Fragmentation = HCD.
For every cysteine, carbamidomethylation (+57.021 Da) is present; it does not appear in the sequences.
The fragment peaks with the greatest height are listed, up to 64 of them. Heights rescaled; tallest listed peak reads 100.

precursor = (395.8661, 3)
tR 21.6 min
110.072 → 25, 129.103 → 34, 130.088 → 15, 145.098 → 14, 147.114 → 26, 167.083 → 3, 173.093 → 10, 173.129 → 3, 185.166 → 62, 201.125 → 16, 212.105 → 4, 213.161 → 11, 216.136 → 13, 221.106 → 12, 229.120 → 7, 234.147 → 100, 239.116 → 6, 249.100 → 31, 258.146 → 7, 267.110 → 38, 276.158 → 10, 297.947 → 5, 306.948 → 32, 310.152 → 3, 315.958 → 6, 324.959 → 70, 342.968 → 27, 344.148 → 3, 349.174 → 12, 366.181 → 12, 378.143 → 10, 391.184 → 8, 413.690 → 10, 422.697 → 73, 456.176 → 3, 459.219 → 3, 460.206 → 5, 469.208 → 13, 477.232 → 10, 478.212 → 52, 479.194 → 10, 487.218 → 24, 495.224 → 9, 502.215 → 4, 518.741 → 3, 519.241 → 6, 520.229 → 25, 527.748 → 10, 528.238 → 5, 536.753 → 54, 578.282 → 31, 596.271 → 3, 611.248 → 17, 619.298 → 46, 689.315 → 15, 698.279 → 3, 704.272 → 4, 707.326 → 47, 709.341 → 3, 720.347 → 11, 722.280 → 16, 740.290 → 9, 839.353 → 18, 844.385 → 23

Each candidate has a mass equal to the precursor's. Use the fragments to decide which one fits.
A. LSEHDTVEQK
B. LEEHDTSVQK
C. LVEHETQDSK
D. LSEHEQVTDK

Candidate C, LVEHETQDSK.

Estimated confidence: 0.99
Explained peaks:
imm(H): 110.072
y1-H2O: 129.103
y1-NH3: 130.088
y1: 147.114
a2: 185.166
internal VE-CO: 201.125
b2: 213.161
y2-H2O: 216.136
internal VE: 229.120
y2: 234.147
internal EH-CO: 239.116
internal EH-H2O: 249.100
internal EH: 267.110
y3: 349.174
internal VEH: 366.181
y7-H2O++: 413.690
y7++: 422.697
y4-H2O: 459.219
y4-NH3: 460.206
y4: 477.232
y8-H2O++: 478.212
y8++: 487.218
internal VEHE: 495.224
y9-H2O++: 527.748
y9-NH3++: 528.238
y9++: 536.753
y5: 578.282
y6-H2O: 689.315
y6: 707.326
y7: 844.385